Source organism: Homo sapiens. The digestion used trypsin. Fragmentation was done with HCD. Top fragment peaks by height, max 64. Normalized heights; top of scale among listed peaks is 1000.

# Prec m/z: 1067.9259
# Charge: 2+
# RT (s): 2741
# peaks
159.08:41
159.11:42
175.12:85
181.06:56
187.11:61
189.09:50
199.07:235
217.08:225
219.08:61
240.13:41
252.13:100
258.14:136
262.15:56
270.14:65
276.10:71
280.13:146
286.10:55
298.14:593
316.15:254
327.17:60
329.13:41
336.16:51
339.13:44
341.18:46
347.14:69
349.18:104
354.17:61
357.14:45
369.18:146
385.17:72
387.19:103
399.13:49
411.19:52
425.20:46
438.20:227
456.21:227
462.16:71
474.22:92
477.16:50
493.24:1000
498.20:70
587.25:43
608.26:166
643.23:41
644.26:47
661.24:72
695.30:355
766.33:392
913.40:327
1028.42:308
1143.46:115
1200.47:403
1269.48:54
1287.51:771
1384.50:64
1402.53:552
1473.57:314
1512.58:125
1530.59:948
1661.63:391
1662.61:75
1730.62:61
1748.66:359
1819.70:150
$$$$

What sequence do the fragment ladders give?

The precursor is at m/z 1067.9259, its charge is 2+, and its neutral mass is 2133.837 Da.

y ladder as read from the C-terminus, with water plus a proton (19.018) as the base:
y1 175.12: +156.10 = R
y2 262.15: +87.03 = S
y3 349.18: +87.03 = S
y5 493.24: +144.06 = a gap that fits G + S (order open)
y6 608.26: +115.02 = D
y7 695.30: +87.04 = S
y8 766.33: +71.03 = A
y9 913.40: +147.07 = F
y10 1028.42: +115.02 = D
y11 1143.46: +115.04 = D
y12 1200.47: +57.01 = G
y13 1287.51: +87.04 = S
y14 1402.53: +115.02 = D
y15 1473.57: +71.04 = A
y16 1530.59: +57.02 = G
y17 1661.63: +131.04 = M
y18 1748.66: +87.03 = S
y19 1819.70: +71.04 = A
Subtract the last y ion from the whole peptide (MH+): 315.14 = an open gap

Start at 1.007 (a proton) and follow the b series from the N-terminus:
b2 217.08: +216.07 = a gap that fits D + T, or E + S (order open)
b3 316.15: +99.07 = V
b4 387.19: +71.04 = A
b5 474.22: +87.03 = S

That gives [216.07 Da]VASMGADSGDDFASD[144.06 Da]SSR; these steps do not settle the rest.

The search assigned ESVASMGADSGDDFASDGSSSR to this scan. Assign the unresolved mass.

Gap 216.07 -> ES (216.075)
Gap 144.06 -> GS (144.053)
Whole peptide: calculated 2133.839 Da, measured 2133.837.

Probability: 99%
Fragment matches:
159.08 → internal-AS
159.11 → internal-SV-28
175.12 → y1
187.11 → internal-SV
189.09 → a2
199.07 → b2-18
217.08 → b2
219.08 → internal-SM
240.13 → internal-SVA-18
258.14 → internal-SVA
262.15 → y2
276.10 → internal-SMG
298.14 → b3-18
316.15 → b3
347.14 → internal-ASMG
349.18 → y3
369.18 → b4-18
387.19 → b4
456.21 → b5-18
474.22 → b5
493.24 → y5
587.25 → b6-18
608.26 → y6
695.30 → y7
766.33 → y8
913.40 → y9
1028.42 → y10
1143.46 → y11
1200.47 → y12
1287.51 → y13
1402.53 → y14
1473.57 → y15
1512.58 → y16-18
1530.59 → y16
1661.63 → y17
1748.66 → y18
1819.70 → y19